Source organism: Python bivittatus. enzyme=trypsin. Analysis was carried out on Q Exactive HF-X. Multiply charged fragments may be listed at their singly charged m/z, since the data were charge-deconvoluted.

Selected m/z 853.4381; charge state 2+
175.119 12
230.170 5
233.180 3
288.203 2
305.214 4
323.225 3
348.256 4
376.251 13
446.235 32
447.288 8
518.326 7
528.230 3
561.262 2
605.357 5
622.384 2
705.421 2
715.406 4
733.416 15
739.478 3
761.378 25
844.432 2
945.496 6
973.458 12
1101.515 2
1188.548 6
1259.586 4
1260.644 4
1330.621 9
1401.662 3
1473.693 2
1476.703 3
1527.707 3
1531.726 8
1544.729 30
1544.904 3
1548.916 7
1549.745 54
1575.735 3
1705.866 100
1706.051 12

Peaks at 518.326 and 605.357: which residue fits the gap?
A difference of 87.031 is observed; it matches serine (S), residue mass 87.032.

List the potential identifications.
(+304.21)-AAASQPDSIDAAER [0.99]

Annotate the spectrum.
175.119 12 y1
230.170 5 ?
233.180 3 ?
288.203 2 ?
305.214 4 intact tag
323.225 3 ?
348.256 4 a1
376.251 13 b1
446.235 32 y4
447.288 8 b2
518.326 7 b3
528.230 3 internal PDSID
561.262 2 y5
605.357 5 b4
622.384 2 ?
705.421 2 a5
715.406 4 b5-H2O
733.416 15 b5
739.478 3 ?
761.378 25 y7
844.432 2 precursor-H2O++
945.496 6 b7
973.458 12 y9
1101.515 2 y10
1188.548 6 y11
1259.586 4 y12
1260.644 4 b10
1330.621 9 y13
1401.662 3 ?
1473.693 2 ?
1476.703 3 ?
1527.707 3 ?
1531.726 8 ?
1544.729 30 ?
1544.904 3 ?
1548.916 7 ?
1549.745 54 ?
1575.735 3 ?
1705.866 100 precursor
1706.051 12 ?